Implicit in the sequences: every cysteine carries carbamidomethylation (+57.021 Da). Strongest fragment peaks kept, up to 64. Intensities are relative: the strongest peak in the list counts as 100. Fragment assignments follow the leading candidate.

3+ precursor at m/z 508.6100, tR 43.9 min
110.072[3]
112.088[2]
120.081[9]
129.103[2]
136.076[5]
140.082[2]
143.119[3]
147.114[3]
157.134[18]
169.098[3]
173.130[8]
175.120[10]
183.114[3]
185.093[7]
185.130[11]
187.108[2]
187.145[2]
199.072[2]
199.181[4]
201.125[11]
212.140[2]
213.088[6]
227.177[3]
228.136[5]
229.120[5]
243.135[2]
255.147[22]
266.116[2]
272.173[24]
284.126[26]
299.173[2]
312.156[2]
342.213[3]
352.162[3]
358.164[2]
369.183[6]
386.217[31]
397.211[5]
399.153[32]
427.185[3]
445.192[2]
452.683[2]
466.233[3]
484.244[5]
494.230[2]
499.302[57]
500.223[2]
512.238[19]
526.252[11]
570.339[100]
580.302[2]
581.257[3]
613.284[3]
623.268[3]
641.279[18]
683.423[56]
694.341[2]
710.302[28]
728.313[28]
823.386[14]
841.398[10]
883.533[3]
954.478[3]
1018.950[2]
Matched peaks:
| m/z | ion |
|---|---|
| 112.088 | immonium R-NH3 |
| 157.134 | internal LA-CO |
| 169.098 | internal PA |
| 173.130 | internal SI-CO |
| 175.120 | y1 |
| 183.114 | internal SI-H2O |
| 185.093 | a2 |
| 185.130 | internal LA |
| 199.181 | internal IL-CO |
| 201.125 | internal SI |
| 213.088 | b2 |
| 227.177 | internal IL |
| 228.136 | internal LN |
| 229.120 | internal DI |
| 243.135 | internal IE |
| 255.147 | y2-NH3 |
| 266.116 | b3-H2O |
| 272.173 | y2 |
| 284.126 | b3 |
| 299.173 | internal ALN |
| 342.213 | y6++ |
| 358.164 | internal DIE |
| 386.217 | y3 |
| 397.211 | internal PADI |
| 399.153 | b4 |
| 445.192 | internal DIES |
| 484.244 | a5 |
| 494.230 | b5-H2O |
| 499.302 | y4 |
| 512.238 | b5 |
| 526.252 | internal PADIE |
| 570.339 | y5 |
| 613.284 | a6 |
| 623.268 | b6-H2O |
| 641.279 | b6 |
| 683.423 | y6 |
| 710.302 | b7-H2O |
| 728.313 | b7 |
| 823.386 | b8-H2O |
| 841.398 | b8 |
| 883.533 | y8 |
| 954.478 | b9 |
Candidates: {"DPADIESILALNPR": "99%"}
PTMs: none
Molecular formula: C66H110N18O23
Precursor error: +5.9 ppm
Taxon: Equus caballus
Stretches of unproven order: D1-P2

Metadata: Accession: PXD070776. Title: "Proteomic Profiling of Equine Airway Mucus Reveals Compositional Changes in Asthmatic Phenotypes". The analysed material came from Equus caballus. Sample conditions: material: airway mucus from bronchoalveolar lavage fluid; extract: Alcian Blue precipitated mucus pellet, FASP tryptic digest. The enzyme used for digestion was trypsin. Peptides were fragmented with HCD and the spectra were recorded on Q Exactive HF.